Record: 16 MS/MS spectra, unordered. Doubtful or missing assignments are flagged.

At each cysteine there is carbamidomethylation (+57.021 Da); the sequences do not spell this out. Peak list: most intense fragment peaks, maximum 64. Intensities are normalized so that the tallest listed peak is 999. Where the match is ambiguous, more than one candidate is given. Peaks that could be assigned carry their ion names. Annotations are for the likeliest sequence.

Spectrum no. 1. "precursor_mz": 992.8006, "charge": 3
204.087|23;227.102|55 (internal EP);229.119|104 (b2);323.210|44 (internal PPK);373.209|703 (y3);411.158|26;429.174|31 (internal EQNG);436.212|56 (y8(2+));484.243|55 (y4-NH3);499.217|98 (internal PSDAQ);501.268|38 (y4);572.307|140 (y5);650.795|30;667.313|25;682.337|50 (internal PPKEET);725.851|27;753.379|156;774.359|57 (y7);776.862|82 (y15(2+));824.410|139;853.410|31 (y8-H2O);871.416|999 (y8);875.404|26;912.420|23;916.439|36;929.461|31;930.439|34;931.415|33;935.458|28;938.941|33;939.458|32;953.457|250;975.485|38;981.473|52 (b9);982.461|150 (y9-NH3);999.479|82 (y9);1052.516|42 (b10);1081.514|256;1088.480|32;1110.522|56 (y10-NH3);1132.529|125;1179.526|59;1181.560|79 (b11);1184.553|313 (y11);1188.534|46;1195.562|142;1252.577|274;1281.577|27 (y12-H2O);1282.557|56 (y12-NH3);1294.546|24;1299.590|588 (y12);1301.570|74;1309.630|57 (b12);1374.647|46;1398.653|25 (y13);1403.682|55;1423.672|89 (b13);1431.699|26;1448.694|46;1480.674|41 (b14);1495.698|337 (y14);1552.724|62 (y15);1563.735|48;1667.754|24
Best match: VEPPKEETAAEQNGPVN(deam)GQQPSDAQPEK at M+1
ID confidence: fairly high, 90%
Modified residues: deamidation on N17; Protein match: Heat shock 70 kDa protein 4a (hspa4a, Q7ZU46); Taxon: Danio rerio; Precursor neutral mass: 2975.380 Da (M+1 peak)

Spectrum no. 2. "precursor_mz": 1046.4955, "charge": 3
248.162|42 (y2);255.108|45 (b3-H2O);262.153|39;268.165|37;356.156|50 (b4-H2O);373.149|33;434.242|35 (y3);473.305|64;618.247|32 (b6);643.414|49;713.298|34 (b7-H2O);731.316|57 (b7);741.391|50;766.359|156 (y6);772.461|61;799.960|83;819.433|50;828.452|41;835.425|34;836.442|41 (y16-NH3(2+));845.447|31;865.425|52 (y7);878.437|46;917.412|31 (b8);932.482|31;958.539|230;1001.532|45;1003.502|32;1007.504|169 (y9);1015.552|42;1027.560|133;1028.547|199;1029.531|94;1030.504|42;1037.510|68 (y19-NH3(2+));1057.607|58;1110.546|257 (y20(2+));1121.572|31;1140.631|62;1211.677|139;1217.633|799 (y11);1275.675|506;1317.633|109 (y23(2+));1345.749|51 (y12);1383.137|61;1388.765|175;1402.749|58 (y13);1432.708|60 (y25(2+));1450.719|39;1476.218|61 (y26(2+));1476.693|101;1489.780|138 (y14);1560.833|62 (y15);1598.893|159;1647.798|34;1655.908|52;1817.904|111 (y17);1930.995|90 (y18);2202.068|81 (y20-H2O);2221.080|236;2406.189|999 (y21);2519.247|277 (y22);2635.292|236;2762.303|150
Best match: NASTEDLWECLEQASGKPIAAVMNSWTK at M+1
ID confidence: high, 99%
Modified residues: only the fixed ones; Protein match: Aminopeptidase (npepps, A0A8M1NSE3); Taxon: Danio rerio; Precursor neutral mass: 3136.465 Da (M+1 peak)

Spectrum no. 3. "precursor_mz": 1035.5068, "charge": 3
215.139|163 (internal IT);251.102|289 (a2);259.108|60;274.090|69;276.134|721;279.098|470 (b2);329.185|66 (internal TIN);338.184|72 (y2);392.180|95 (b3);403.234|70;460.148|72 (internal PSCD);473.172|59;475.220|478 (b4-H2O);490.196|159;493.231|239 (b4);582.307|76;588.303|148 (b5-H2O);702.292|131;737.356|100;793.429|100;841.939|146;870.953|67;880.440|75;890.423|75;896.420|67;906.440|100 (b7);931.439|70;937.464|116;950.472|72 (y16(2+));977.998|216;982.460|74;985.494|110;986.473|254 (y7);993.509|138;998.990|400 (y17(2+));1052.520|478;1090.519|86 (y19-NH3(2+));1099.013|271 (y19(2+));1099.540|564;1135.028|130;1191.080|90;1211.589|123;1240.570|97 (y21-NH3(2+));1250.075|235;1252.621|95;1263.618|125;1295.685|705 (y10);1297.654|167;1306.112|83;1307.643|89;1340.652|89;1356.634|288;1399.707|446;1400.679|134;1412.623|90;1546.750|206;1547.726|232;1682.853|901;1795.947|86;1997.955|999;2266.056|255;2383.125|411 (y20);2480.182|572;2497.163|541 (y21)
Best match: DYITINWEAPSCDGGKPVLGYWIEYR at M+2
ID confidence: medium, 80%
Next best: DYITIN(deam)WEAPSCDGGKPVLGYWIEYR at M+1 - very low, 5%
Protein match: Titin isoform X1 (ttn.1, A0AC58GHJ4); Taxon: Danio rerio; Precursor neutral mass: 3103.499 Da (M+2 peak)

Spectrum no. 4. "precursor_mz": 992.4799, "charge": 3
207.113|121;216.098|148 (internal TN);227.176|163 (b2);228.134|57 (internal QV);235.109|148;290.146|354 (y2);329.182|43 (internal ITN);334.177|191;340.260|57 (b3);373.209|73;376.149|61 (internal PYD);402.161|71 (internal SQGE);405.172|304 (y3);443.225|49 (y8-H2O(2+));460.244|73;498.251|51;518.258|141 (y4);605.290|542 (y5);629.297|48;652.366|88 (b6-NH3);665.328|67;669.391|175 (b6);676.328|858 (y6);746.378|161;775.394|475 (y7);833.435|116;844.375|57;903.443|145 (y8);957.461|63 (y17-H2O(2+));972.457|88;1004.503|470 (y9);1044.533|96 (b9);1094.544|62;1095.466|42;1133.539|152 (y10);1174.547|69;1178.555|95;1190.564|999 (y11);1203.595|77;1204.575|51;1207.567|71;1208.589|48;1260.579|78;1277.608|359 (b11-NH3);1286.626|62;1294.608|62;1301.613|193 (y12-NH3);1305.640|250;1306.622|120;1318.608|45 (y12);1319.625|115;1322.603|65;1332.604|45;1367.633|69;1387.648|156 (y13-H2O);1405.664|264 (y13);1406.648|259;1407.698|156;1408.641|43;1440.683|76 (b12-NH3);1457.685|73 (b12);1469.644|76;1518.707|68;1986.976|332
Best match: LLITNNPYDYSYISQGETQVASIDDR
ID confidence: high, 99%
Modified residues: none; Protein match: Slow myosin heavy chain 2 (smyhc2, B6IDE1); Taxon: Danio rerio; Precursor neutral mass: 2974.418 Da

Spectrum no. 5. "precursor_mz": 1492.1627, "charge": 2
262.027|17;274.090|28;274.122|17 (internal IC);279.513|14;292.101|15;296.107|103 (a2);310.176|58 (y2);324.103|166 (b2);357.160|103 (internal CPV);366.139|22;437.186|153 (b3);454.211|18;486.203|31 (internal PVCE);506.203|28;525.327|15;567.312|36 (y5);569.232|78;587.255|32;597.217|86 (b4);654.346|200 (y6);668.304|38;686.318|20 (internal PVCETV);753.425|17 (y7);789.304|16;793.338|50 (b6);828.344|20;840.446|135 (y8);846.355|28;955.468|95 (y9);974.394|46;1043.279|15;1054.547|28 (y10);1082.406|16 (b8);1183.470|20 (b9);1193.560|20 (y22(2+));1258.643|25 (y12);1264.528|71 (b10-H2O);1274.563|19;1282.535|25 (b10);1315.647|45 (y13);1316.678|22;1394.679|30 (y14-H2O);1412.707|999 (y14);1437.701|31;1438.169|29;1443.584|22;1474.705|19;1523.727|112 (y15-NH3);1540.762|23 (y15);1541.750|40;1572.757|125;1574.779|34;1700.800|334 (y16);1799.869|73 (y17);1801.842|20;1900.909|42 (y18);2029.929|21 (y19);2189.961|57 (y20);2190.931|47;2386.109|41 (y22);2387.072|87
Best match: CYICPVCETVCQPGGFVDSVSGSIYK at M+1
ID confidence: high, 99%
Modified residues: only the fixed ones; Protein match: Uncharacterized protein isoform X1 (LOC100007086, A0A8M9PFI0); Taxon: Danio rerio; Precursor neutral mass: 2982.311 Da (M+1 peak)

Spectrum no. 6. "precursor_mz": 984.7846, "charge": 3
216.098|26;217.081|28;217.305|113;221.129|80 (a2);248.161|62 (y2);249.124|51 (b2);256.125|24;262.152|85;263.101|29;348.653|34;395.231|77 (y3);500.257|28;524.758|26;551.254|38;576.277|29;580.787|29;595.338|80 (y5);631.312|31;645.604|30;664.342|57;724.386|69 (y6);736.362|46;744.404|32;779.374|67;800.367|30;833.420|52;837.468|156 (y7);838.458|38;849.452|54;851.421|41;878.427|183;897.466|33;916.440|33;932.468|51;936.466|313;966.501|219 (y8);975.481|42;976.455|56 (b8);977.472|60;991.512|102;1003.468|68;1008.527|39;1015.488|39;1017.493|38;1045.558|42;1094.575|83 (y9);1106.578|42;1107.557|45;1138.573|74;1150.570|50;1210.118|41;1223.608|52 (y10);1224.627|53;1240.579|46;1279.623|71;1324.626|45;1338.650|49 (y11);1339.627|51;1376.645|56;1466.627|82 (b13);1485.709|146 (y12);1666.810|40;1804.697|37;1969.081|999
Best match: TFFNLHDTNGDGFFDEQELESLFTK at M+1
ID confidence: high, 99%
Modified residues: none; Protein match: Nucleobindin-2a isoform X1 (nucb2a, A0AC58FXX9); Taxon: Danio rerio; Precursor neutral mass: 2951.332 Da (M+1 peak)

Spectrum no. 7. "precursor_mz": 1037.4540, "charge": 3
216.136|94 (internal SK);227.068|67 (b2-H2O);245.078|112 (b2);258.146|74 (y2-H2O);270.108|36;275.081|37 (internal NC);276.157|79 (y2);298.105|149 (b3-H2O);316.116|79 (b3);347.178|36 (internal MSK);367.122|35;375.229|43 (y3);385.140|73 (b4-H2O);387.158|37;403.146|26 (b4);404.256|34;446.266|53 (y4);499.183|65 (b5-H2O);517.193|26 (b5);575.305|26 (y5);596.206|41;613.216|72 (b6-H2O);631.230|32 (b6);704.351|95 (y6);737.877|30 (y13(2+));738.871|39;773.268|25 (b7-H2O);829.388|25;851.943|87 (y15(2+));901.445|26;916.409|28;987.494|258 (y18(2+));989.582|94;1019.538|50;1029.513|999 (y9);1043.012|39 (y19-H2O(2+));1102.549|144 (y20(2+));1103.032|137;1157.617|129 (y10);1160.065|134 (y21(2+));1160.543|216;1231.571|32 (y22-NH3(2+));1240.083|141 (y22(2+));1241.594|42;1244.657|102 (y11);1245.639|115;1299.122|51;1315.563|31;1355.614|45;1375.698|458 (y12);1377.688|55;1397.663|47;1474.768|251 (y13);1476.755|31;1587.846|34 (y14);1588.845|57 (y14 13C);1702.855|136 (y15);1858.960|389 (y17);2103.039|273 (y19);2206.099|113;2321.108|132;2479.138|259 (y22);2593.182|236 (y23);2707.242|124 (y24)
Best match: EDASNNCDTEDGVDIVMSKPEVEEAVEK at M+1
ID confidence: high, 99%
Modified residues: only the fixed ones; Protein match: Scaffold attachment factor B1 isoform X1 (safb, A0AC58IDS4); Taxon: Danio rerio; Precursor neutral mass: 3109.340 Da (M+1 peak)

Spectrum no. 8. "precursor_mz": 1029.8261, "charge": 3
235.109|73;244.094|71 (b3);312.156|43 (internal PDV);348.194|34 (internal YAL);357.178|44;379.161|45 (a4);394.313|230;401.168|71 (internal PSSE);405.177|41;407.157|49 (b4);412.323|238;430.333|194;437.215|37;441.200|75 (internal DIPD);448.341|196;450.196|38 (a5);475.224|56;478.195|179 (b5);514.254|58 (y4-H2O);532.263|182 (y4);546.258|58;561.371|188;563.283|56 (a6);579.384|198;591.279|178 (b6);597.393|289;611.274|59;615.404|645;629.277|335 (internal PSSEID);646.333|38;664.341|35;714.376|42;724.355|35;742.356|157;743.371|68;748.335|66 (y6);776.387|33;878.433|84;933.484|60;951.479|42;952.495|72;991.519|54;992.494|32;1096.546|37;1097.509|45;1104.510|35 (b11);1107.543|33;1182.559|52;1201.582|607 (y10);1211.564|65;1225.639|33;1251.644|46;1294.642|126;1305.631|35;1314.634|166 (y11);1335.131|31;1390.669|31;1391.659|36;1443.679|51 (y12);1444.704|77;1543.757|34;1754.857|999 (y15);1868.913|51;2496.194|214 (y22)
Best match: AGDYALPSSEIDIPDVELPGWLTN(deam)GHYR at M+1
ID confidence: medium, 70%
Next best: something unlisted - very low, 30%
Precursor neutral mass: 3086.456 Da (M+1 peak)

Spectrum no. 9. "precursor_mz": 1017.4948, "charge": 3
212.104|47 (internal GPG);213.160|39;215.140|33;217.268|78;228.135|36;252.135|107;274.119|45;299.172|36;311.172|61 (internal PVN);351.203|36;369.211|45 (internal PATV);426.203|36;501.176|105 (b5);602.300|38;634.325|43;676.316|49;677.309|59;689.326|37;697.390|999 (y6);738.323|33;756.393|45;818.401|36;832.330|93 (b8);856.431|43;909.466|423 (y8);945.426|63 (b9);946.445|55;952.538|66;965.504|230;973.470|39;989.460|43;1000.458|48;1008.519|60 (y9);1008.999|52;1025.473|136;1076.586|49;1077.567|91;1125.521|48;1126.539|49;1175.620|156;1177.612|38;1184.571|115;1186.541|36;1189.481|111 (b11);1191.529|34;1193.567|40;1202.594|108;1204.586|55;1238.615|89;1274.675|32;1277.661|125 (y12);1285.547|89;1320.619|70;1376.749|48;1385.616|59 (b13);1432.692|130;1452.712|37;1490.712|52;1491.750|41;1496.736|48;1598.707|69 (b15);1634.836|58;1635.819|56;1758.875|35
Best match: CGPGEPAYIEDPVNVSSPATVPDPPENLK at M+1
ID confidence: fairly high, 90%
Modified residues: only the fixed ones; Protein match: Titin isoform X1 (ttn.2, A0AC58GHF7); Taxon: Danio rerio; Precursor neutral mass: 3049.463 Da (M+1 peak)

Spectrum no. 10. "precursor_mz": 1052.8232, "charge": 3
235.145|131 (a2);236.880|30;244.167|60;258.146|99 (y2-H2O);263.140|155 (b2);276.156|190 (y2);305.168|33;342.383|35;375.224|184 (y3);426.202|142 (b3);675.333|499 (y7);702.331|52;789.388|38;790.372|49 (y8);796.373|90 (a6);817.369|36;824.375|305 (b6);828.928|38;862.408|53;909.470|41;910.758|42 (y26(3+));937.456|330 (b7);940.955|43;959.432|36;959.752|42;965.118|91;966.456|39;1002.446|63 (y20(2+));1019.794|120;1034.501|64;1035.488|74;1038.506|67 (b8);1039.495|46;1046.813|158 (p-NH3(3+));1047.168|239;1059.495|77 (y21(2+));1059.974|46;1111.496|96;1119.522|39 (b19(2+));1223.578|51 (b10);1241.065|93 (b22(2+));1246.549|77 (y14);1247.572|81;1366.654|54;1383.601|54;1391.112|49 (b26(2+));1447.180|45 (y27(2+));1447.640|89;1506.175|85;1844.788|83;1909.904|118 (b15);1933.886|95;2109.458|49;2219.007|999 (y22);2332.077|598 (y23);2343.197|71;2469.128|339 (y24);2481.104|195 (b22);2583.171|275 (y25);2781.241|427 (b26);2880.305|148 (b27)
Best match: VYYFNHITNASQWERPSGSGADGAGDVEK at M+1
ID confidence: high, 99%
Modified residues: none; Protein match: Peptidyl-prolyl cis-trans isomerase (pin1, Q6PBX1); Taxon: Danio rerio; Precursor neutral mass: 3155.448 Da (M+1 peak)

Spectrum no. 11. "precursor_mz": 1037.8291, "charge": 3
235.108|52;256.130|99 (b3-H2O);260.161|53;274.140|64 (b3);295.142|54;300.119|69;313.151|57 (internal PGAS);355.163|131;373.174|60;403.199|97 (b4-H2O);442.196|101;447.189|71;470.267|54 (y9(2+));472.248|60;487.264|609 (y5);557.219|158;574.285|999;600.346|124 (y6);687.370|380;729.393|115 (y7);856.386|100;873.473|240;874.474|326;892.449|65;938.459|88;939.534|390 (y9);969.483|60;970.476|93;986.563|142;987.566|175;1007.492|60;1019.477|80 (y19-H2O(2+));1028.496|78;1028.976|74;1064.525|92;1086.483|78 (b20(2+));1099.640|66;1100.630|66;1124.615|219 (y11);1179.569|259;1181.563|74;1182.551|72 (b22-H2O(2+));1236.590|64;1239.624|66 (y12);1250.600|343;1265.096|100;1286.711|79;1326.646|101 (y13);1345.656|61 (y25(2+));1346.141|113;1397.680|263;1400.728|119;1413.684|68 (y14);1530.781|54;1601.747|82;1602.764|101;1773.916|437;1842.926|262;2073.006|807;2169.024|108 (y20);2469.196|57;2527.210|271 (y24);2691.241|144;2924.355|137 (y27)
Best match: SVSFYGSTLLENDHFSSN(deam)GQPLEIPGASR at M+1
ID confidence: fairly high, 90%
Modified residues: deamidation on N18; Protein match: 10-formyltetrahydrofolate dehydrogenase (aldh1l1, E3NZ06); Taxon: Danio rerio; Precursor neutral mass: 3110.465 Da (M+1 peak)

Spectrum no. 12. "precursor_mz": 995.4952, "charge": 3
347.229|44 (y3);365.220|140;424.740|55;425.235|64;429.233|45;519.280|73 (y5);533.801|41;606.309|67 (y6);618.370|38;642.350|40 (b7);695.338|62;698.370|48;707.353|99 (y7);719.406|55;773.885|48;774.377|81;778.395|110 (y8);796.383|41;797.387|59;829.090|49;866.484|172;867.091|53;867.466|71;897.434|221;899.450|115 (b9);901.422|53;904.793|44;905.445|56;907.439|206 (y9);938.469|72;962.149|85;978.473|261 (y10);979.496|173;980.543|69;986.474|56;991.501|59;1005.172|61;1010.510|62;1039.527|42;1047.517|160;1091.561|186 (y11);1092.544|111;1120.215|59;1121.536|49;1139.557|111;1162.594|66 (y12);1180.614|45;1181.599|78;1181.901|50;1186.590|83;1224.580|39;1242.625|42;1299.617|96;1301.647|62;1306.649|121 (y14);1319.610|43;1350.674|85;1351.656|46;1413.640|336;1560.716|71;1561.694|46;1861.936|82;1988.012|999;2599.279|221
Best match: VTGTSPVEQFCLQVEGSALAEATSGDSLK at M+3
ID confidence: fairly high, 90%
Modified residues: only the fixed ones; Protein match: Apolipoprotein B-100 (apobb.2, A0A8M1RMK1); Taxon: Danio rerio; Precursor neutral mass: 2983.464 Da (M+3 peak)

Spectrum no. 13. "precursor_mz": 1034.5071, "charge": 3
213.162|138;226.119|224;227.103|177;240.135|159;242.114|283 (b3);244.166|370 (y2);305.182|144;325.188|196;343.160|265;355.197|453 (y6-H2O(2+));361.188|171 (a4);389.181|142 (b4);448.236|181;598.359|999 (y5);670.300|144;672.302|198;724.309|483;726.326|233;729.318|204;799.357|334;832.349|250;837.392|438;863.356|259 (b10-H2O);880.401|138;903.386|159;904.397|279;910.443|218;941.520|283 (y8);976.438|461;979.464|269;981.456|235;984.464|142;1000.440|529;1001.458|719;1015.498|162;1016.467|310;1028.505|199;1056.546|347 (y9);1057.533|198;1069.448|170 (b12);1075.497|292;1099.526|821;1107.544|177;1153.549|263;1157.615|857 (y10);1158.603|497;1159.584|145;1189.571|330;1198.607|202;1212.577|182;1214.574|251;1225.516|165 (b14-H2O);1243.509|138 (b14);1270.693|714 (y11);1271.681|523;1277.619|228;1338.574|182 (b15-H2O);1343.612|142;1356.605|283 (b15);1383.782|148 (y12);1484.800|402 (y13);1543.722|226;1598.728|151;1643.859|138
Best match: SPGFGGFGSSGMSSITSATIITDTIEPEKPK at M+2
ID confidence: fairly high, 90%
Modified residues: none; Protein match: Coatomer subunit delta (arcn1b, Q7ZU89); Taxon: Danio rerio; Precursor neutral mass: 3100.499 Da (M+2 peak)

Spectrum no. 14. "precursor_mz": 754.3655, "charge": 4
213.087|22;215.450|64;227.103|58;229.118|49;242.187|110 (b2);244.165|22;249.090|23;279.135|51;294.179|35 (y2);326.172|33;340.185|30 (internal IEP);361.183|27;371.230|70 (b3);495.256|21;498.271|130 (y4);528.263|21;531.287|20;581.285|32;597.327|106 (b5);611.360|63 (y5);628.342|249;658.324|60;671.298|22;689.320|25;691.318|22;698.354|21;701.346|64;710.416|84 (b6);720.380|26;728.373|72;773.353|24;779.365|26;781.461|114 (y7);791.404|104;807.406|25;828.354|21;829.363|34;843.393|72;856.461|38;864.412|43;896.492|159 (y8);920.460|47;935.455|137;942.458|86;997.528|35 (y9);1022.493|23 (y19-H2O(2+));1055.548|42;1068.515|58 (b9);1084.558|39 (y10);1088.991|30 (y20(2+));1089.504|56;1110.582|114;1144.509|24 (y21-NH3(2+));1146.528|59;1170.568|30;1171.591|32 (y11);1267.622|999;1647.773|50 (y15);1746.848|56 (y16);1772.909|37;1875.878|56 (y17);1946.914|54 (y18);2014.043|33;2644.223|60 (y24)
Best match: KIEPELQDDAEVHSHDSSTN(deam)GLIGFFK
ID confidence: high, 99%
Modified residues: deamidation on N20; Protein match: Glucose-6-phosphate isomerase (gpia, A0A8M1PDD1); Taxon: Danio rerio; Precursor neutral mass: 3013.433 Da

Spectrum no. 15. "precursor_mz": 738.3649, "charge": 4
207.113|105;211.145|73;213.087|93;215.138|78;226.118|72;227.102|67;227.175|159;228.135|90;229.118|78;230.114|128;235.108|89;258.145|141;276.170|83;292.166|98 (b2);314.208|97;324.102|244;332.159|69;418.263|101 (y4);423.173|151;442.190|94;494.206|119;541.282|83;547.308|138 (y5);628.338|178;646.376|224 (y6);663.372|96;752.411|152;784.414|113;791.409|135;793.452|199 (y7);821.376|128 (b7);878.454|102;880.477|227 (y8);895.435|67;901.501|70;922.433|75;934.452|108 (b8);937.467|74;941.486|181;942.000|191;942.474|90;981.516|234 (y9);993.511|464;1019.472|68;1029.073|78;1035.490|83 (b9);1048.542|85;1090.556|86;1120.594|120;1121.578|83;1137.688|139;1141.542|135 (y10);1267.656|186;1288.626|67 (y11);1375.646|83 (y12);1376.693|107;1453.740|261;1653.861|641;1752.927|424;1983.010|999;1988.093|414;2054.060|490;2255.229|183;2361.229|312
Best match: YKPESSEITAENIISFCTSFVEGTLK
ID confidence: high, 99%
Modified residues: only the fixed ones; Protein match: Protein disulfide-isomerase (p4hb, A0A0R4IPV5); Taxon: Danio rerio; Precursor neutral mass: 2949.430 Da

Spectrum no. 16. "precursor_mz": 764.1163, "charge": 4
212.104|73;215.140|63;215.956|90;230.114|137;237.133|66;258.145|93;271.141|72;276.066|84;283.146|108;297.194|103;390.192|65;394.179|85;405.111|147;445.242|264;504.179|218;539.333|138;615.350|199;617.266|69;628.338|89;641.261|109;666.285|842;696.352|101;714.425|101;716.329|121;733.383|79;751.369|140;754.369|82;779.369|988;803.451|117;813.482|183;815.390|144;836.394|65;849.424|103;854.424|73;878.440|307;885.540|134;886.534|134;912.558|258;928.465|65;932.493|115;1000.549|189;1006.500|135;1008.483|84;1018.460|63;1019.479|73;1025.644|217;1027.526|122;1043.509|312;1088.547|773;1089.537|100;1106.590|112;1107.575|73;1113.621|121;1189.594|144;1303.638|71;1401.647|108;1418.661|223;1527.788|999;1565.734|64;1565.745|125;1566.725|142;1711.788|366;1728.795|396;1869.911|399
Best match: no reliable match
Precursor neutral mass: 3052.436 Da

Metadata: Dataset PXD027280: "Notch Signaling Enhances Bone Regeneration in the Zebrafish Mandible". Sample organism: Danio rerio. Digestion enzyme: trypsin. Acquisition instrument: Q Exactive HF. Peaks come from MaxQuant's processed lists, in which most multiply charged fragments are given as 1+.